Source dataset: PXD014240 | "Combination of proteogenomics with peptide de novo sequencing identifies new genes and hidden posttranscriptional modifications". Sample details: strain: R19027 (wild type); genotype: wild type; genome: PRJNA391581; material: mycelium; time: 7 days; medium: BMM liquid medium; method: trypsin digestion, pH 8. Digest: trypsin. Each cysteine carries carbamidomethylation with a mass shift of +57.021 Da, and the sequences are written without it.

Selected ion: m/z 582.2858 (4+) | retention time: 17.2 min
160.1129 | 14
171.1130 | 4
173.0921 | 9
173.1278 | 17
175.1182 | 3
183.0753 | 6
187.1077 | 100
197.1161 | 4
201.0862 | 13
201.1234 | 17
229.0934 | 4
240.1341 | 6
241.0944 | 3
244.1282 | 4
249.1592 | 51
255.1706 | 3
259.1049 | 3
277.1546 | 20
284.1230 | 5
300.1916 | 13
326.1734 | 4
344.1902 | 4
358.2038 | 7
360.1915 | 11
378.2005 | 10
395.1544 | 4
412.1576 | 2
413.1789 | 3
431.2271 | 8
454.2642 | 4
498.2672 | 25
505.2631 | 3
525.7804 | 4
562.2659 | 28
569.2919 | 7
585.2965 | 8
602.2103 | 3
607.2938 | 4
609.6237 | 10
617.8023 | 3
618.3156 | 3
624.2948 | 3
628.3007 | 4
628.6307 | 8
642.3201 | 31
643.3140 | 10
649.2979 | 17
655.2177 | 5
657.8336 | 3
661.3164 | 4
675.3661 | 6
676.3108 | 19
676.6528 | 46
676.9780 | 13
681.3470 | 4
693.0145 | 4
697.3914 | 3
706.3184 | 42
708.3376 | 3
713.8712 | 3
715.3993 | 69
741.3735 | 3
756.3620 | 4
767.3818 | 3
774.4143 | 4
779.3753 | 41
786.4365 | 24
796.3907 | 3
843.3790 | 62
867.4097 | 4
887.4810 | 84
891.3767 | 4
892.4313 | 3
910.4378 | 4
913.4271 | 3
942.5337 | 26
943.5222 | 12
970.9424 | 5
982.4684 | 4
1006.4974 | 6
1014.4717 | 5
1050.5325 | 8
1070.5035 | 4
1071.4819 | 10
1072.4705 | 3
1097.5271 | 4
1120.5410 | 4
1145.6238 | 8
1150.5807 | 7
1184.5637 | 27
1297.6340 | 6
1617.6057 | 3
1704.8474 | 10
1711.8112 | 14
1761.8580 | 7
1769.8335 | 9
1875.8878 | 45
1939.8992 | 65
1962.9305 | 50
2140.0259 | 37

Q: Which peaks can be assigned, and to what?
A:
562.27  y6
649.30  y7
706.32  y8
843.38  y9
1070.50  y12
1297.63  y14
1711.81  y19
913.43  y21++
628.30  y22+++
1939.90  y23
676.31  y24+++
2140.03  y25
187.11  b2
300.19  b3
344.19  y4-CH4SO
498.27  y6-CH4SO
585.30  y7-CH4SO
642.32  y8-CH4SO
779.38  y9-CH4SO
1704.85  y20-CH4SO
1761.86  y21-CH4SO
1962.93  y24-CH4SO
229.09  internal-NGG
259.10  internal-SGGG
628.63  y22+++ isotope

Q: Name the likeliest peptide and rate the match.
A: SVLSGGGGGGGDKINGGIHGSPGGGM[+15.9949]K
Match probability: 0.99

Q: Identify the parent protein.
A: Alpha-actinin (SMACR_02191, A0A8S8ZRK7), residues 1040 to 1066.